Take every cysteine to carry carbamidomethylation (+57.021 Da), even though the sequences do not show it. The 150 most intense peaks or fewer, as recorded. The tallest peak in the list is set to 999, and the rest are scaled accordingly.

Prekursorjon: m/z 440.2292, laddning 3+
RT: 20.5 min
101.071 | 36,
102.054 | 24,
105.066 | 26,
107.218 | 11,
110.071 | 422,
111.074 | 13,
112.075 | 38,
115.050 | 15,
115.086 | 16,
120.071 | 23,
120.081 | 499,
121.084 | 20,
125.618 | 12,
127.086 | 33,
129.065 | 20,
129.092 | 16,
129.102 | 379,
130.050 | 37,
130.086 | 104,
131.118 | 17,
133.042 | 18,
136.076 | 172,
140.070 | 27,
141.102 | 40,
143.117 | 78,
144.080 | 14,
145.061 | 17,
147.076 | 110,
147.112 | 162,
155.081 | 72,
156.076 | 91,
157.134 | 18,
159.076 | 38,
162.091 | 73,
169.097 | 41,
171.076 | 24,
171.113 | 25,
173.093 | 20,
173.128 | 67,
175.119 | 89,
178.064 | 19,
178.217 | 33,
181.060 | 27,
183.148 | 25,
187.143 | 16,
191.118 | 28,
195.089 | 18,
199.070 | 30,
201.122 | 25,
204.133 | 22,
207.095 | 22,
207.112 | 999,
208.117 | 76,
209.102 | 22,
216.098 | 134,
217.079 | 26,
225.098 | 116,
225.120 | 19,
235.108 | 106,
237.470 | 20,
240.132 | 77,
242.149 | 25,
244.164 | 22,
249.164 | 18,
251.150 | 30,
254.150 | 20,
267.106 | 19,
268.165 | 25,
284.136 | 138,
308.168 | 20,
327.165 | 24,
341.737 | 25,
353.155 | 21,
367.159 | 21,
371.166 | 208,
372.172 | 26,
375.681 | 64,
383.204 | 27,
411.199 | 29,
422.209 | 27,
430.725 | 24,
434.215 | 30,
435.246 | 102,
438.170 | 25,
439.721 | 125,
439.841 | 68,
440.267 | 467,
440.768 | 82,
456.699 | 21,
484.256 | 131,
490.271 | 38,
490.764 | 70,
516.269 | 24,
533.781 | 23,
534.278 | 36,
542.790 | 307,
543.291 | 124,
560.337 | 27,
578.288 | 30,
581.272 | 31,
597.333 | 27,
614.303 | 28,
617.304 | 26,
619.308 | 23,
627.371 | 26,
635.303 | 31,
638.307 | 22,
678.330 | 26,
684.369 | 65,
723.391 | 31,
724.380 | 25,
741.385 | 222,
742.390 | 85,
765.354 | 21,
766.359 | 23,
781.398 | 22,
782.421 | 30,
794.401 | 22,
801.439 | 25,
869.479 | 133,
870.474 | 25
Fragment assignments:
147.076  y1
284.136  y2
371.166  y3
484.256  y4
597.333  y5
684.369  y6
741.385  y7
869.479  y8
435.246  y8^2+
542.790  y10^2+
235.108  b2
578.288  b5
635.303  b6
129.065  y1-18
130.050  y1-17
267.106  y2-17
353.155  y3-18
723.391  y7-18
490.271  y9-18^2+
490.764  y9-17^2+
533.781  y10-18^2+
534.278  y10-17^2+
617.304  b6-18
207.112  a2
434.215  p-18^3+
145.061  GS internal
173.128  SL-28 internal
201.122  SL internal
216.098  SQ internal
225.098  SH internal
101.071  imm Q
110.071  imm H
120.081  imm F
111.074  imm H iso1
121.084  imm F iso1
208.117  a2 iso1
372.172  y3 iso1
543.291  y10^2+ iso1
742.390  y7 iso1
870.474  y8 iso1
Call: SFSQKGSLISHQ (confidence 99%)
Modified residues: none | Molecular formula: C57H91N17O19 | Intensity explained: 56% | Bonds covered: 9 of 11 | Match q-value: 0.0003 | Measured neutral mass: 1317.666 Da | Termini: one end was not made by the enzyme | Order taken from the database: S1-F2, S3-Q4

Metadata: Fragmentation: HCD; instrument: Orbitrap Fusion ETD. Source: synthetic peptides.